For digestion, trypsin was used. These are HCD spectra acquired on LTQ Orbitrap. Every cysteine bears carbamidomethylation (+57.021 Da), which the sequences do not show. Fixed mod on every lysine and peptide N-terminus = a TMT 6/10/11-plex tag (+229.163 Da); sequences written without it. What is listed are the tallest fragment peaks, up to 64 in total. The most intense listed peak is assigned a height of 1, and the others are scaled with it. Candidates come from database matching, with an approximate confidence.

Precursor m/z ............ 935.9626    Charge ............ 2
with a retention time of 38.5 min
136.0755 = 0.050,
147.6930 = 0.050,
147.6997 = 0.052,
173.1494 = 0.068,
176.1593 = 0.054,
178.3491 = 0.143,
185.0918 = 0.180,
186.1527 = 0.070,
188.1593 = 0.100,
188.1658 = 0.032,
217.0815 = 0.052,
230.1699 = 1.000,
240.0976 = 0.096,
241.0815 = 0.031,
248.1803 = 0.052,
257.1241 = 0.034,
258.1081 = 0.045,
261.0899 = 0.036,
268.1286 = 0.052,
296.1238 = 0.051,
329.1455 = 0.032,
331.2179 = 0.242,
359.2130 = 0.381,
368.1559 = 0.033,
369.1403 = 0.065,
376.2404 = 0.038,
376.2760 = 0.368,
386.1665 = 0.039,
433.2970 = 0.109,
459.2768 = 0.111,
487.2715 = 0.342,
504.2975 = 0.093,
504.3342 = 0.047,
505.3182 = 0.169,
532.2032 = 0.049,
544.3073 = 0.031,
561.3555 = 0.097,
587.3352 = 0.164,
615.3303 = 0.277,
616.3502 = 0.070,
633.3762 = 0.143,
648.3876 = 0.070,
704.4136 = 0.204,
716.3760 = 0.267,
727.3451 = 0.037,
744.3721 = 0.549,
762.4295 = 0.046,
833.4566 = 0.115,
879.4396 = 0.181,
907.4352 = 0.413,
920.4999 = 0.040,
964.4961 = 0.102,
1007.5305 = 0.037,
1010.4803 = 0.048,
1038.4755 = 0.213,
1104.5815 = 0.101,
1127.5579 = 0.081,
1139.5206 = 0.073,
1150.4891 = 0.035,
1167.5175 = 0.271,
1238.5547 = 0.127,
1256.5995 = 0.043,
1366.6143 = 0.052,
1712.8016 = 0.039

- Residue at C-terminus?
  Lysine, K.

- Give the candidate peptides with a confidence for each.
  EQQEYMEAQEK, secure

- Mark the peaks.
  230.1699 tag ion, 744.3721 b4, 907.4352 b5, 359.2130 b1, 376.2760 y1, 487.2715 b2, 615.3303 b3, 1167.5175 b7, 716.3760 a4, 331.2179 a1, 1038.4755 b6, 704.4136 y4, 879.4396 a5, 505.3182 y2, 587.3352 a3, 633.3762 y3, 1238.5547 b8, 833.4566 y5, 459.2768 a2, 964.4961 y6, 240.0976 int QE-H2O, 1127.5579 y7, 1139.5206 a7, 616.3502 y3-NH3, 1366.6143 b9, 136.0755 Imm-Y, 1010.4803 a6, 258.1081 int QE, 1256.5995 y8, 386.1665 int QQE, 727.3451 b4-NH3, 261.0899 int ME, 1150.4891 b7-NH3, 257.1241 int QQ, 368.1559 int QQE-H2O, 329.1455 int EAQ

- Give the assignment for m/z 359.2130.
  m/z 359.2130, ion b1, the first residue (E), charge 1+.